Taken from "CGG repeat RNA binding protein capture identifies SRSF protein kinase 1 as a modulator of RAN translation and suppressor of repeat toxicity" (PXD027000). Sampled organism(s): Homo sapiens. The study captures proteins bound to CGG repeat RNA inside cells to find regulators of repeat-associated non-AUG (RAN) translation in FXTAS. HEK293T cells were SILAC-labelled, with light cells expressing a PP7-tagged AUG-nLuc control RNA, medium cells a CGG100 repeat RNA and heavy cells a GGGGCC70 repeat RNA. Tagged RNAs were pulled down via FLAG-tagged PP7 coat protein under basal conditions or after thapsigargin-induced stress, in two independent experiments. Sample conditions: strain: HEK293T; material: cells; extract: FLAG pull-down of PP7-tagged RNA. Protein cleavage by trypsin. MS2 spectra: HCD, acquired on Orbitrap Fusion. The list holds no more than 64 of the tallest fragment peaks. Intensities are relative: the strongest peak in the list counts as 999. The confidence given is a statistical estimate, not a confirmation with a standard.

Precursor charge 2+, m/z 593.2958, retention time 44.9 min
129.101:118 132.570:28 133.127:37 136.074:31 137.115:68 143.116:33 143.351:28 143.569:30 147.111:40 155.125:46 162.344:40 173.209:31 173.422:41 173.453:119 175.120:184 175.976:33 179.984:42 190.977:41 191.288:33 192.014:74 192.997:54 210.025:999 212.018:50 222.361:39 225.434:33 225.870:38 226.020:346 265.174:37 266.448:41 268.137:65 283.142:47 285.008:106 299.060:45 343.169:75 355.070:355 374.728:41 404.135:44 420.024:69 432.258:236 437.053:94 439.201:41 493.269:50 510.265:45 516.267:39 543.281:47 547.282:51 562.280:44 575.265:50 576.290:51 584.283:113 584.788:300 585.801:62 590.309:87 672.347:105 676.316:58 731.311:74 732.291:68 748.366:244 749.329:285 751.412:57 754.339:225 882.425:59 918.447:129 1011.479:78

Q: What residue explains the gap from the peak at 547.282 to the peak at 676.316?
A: Gap 129.034: glutamate (E), residue mass 129.043.

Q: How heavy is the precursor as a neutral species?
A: 1184.577 Da, from (m/z − 1.00728) × 2.

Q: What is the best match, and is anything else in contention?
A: [Gln->pyro-Glu]-QRLEEDKER, probability 99%

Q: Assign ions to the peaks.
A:
175.120 → y1
268.137 → b2
432.258 → y3
510.265 → b4
547.282 → y4
584.283 → prec-H2O++
584.788 → prec-NH3++
676.316 → y5
754.339 → b6
882.425 → b7
918.447 → y7
1011.479 → b8